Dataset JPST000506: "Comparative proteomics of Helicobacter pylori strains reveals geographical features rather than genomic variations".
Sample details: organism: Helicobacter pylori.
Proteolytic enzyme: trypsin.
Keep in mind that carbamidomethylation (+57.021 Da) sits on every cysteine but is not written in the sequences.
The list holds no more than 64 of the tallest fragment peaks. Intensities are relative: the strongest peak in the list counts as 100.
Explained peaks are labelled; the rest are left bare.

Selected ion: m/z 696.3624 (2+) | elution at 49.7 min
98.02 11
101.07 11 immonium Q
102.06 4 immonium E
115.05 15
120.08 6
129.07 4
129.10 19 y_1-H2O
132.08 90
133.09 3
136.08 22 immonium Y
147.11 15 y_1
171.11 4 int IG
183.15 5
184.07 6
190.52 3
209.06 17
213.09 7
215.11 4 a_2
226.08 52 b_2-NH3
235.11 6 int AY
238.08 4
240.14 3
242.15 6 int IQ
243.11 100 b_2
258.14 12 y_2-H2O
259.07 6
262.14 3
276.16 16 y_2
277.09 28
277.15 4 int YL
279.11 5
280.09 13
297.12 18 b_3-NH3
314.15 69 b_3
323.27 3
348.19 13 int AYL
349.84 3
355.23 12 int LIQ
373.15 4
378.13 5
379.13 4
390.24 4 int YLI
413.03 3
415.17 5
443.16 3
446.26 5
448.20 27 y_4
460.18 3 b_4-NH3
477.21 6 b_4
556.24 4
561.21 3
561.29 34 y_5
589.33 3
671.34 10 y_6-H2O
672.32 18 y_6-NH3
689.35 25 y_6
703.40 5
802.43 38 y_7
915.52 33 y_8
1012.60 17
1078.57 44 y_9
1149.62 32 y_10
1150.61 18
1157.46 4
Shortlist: {"NQAYLIQIGDEK": "high"}
Mods: none
Molecular formula: C61H98N16O21
Monoisotopic mass: 1390.7092 Da
Error: +0.7 ppm
Matched intensity: 67%
Bond coverage: 9 of 11
Neutral mass: 1390.710 Da
Order not shown by the fragments: N1-Q2, G9-D10